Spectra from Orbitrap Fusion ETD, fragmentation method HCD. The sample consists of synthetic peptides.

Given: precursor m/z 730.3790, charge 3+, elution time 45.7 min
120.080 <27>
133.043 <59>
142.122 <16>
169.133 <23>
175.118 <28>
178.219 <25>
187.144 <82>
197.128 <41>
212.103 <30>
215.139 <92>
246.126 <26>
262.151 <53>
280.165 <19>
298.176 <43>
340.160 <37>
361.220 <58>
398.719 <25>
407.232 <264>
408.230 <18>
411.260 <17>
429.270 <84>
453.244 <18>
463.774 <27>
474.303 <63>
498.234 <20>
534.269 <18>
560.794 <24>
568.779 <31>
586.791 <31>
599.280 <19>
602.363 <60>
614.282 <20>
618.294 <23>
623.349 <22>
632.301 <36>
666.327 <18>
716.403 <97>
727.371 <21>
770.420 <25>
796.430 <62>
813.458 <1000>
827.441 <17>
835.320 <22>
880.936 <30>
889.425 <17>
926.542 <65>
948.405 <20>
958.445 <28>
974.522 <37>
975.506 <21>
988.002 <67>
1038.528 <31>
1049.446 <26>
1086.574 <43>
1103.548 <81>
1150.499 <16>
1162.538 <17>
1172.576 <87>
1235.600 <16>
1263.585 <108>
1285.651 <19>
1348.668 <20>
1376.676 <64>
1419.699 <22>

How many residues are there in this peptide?
Length: 19 residues.

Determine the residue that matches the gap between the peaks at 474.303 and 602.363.
It works out to 128.060, which fits glutamine (Q) (residue mass 128.059).

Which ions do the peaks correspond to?
175.12 is y1+ +R | 262.15 is y2+ +S | 361.22 is y3+ +V | 474.30 is y4+ +L | 602.36 is y5+ +Q | 716.40 is y6+ +N | 813.46 is y7+ +P | 407.23 is y7++ | 926.54 is y8+ +L | 463.77 is y8++ | 1086.57 is y9+ +C(cam) | 1419.70 is y12+ +GFE | 880.94 is y15++ +GHF | 988.00 is y17++ +TI | 1038.53 is y18++ +T | 215.14 is b2+ +LT | 429.27 is b4+ +TI | 623.35 is b6+ +GH | 770.42 is b7+ +F | 827.44 is b8+ +G | 1103.55 is b10+ +FE | 1263.59 is b11+ +C(cam) | 632.30 is b11++ | 1376.68 is b12+ +L | 796.43 is y7-NH3+ | 398.72 is y7-NH3++ | 197.13 is b2-H2O+ | 298.18 is b3-H2O+ | 411.26 is b4-H2O+ | 187.14 is a2+ | 1235.60 is a11+ | 1348.67 is a12+ | 212.10 is PN internal | 340.16 is PNQ internal | 453.24 is LPNQ internal | 120.08 is imm(F) | 133.04 is imm(C(cam))

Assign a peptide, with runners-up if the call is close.
* LTTIGHFGFEC(cam)LPNQLVSR: 99%

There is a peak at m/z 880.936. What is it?
You are looking at y15++ at m/z 880.936, which corresponds to the last 15 residues (GHFGFECLPNQLVSR), charge 2+.